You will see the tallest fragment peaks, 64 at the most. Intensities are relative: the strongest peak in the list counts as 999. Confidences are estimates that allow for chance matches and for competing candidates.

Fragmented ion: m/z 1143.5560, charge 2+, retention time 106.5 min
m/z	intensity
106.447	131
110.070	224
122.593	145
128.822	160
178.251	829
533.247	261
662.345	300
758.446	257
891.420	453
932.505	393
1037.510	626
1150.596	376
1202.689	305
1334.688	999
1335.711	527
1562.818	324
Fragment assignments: 662.345 is y6, 1037.510 is y9, 1150.596 is y10, 1334.688 is y12
Sequence: IDANYFNNPSLFIDLSGETR
Estimated confidence: possible, 60%

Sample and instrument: Sample conditions: organism: Saccharomyces cerevisiae. Protease: trypsin. Note that fragmentation was by HCD.